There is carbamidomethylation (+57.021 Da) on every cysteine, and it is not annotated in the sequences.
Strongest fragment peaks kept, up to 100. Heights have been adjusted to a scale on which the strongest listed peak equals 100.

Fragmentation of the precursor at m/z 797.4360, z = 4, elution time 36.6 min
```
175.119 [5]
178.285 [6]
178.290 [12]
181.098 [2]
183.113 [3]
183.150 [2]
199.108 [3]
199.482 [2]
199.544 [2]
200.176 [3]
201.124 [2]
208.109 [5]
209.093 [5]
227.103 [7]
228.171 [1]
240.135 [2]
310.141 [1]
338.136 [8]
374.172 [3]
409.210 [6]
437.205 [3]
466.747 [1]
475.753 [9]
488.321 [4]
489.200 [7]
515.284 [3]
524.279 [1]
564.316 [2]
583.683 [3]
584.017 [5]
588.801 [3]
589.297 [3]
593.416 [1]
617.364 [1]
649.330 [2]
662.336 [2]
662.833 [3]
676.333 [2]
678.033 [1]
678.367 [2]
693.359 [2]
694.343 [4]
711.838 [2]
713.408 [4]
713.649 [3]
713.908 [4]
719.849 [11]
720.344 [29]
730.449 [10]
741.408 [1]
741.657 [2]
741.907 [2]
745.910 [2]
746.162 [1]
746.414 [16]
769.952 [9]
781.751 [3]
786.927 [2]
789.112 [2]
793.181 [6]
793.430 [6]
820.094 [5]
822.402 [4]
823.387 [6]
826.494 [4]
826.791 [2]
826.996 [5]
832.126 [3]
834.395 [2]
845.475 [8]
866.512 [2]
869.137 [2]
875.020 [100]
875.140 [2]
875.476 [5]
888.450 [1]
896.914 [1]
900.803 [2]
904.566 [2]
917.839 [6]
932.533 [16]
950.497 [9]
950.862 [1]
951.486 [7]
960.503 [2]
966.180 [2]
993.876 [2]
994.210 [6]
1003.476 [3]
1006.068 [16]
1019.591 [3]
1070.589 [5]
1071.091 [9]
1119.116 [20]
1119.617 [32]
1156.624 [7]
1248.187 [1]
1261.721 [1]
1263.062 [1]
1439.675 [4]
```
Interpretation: QPEVKE(-h2o)EKPEFDPILLRPVDDLELTVR, probability 0.45; else QPEVKEE(-h2o)KPEFDPILLRPVDDLELTVR, probability 0.35
The fragments leave the site open.
Precursor neutral mass: 3185.715 Da
Assigned peaks for the first candidate: 175.119 (y1+), 183.113 (int(TV-H2O)), 199.108 (int(PE-CO)), 200.176 (int(VK-CO)), 201.124 (int(TV)), 208.109 (b2-H2O+), 209.093 (b2-NH3+), 227.103 (int(PE)), 228.171 (int(VK)), 240.135 (int(KE(-h2o))), 338.136 (b3-NH3+), 374.172 (int(PEF)), 437.205 (b4-NH3+), 466.747 (b8-H2O++), 475.753 (b8++), 488.321 (y4+), 489.200 (int(PEFD)), 524.279 (b9++), 564.316 (b5-H2O+), 583.683 (y15+++), 584.017 (y15+++ iso1), 588.801 (b10++), 589.297 (b10++ iso1), 593.416 (int(PILLR)), 617.364 (y5+), 662.336 (b11++), 662.833 (b11++ iso1), 676.333 (b6-NH3+), 693.359 (b6+), 694.343 (int(PEVKE(-h2o)E)), 713.408 (y12++), 713.908 (y12++ iso1), 719.849 (b12++), 730.449 (y6+), 746.414 (y19+++), 769.952 (y13++), 789.112 (y20+++), 793.181 (prec-NH3++++), 793.430 (prec-NH3++++ iso1), 822.402 (b7+), 826.494 (y14++), 826.996 (y14++ iso1), 832.126 (y21+++), 845.475 (y7+), 866.512 (y15-NH3++), 869.137 (y22+++), 875.020 (y15++), 932.533 (y16++), 950.497 (b8+), 960.503 (y8+), 1006.068 (y17++), 1070.589 (y18++), 1071.091 (y18++ iso1), 1119.116 (y19++), 1119.617 (y19++ iso1), 1156.624 (y10+)

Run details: The sample under study is from Escherichia coli. The study examines how the 30S ribosomal subunit is recruited to mRNAs by ribosomal protein bS1 and RNA polymerase, combining cryo-EM, single-molecule fluorescence and whole-cell cross-linking mass spectrometry. These runs are peptide size-exclusion fractions of one cross-linked E. coli sample enriched by RNA polymerase (RpoB) pull-down, each injected once or twice. Experimental condition: fraction: peptide SEC fraction 5. Proteins were cut into peptides with trypsin. MS2 spectra: HCD, acquired on Orbitrap Fusion Lumos.